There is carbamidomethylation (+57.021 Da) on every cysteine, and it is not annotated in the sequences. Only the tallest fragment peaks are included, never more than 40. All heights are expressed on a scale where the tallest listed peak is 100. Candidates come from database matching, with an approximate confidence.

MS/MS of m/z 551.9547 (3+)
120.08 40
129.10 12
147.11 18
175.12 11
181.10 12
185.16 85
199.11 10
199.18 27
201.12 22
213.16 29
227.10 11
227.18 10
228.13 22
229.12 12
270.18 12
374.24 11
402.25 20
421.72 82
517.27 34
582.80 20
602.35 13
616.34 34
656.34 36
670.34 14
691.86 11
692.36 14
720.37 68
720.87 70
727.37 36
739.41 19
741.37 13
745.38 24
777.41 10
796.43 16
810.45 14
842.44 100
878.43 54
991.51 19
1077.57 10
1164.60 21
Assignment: LNVEVDAAPT[Formyl]VDLNR
Match confidence: probable
PTMs: formylation on T10
Calculated monoisotopic mass: 1652.8370 Da
Precursor error: +3.2 ppm
Explained intensity: 36%
Cleavages seen: 9 of 14
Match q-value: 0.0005
Fragment matches:
175.12 → y1 +R
402.25 → y3 +LN
517.27 → y4 +D
616.34 → y5 +V
745.38 → y6 +T[Formyl]
842.44 → y7 +P
421.72 → y7(2+)
228.13 → b2 +LN
670.34 → b6
741.37 → b7 +A
727.37 → y6-18

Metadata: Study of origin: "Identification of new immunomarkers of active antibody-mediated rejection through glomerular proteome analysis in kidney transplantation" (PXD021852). The sample originates from Homo sapiens. The sample: material: laser-microdissected glomeruli from FFPE kidney allograft biopsy. Digestion enzyme: trypsin. The instrument in this experiment was Orbitrap Fusion Lumos.